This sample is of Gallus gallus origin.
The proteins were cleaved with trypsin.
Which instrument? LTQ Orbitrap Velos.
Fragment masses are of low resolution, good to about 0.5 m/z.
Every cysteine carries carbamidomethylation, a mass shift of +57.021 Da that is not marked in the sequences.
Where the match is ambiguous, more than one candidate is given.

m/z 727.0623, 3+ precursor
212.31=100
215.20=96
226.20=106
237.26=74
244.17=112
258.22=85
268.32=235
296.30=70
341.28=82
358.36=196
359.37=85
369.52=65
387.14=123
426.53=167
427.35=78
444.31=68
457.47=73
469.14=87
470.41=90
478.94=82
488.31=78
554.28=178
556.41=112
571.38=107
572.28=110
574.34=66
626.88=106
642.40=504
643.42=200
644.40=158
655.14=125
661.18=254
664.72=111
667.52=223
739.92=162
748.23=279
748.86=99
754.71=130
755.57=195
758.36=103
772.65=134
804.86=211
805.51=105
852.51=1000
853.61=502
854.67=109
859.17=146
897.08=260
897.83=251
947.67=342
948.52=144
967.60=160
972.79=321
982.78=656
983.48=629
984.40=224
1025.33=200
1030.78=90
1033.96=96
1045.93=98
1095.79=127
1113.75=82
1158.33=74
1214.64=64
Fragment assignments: 852.51 y8; 982.78 y19 2+; 642.40 y6; 853.61 y8 isotope; 947.67 y18 2+; 748.23 y14 2+; 897.08 y17 2+; 661.18 y12 2+; 667.52 b7-H2O; 804.86 y15 2+ or b16 2+; 643.42 y6 isotope; 358.36 y3; 755.57 y7; 554.28 b6-H2O or y5-NH3; 967.60 y9; 772.65 b8; 1095.79 y10; 387.14 b4; 244.17 y2; 664.72 b13 2+; 572.28 b6; 571.38 y5; 226.20 y2-H2O; 1033.96 y20 2+; 215.20 b2; 258.22 a3; 341.28 y3-NH3; 478.94 b10 2+; 457.47 y4; 444.31 b5
Possible identities:
  LTATGQISSPQKDPLANVNPK, probability 0.99
Formula: C94H159N27O32
Explained intensity: 59%
Cleavages seen: 19 of 20
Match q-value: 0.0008
Measured neutral mass: 2178.165 Da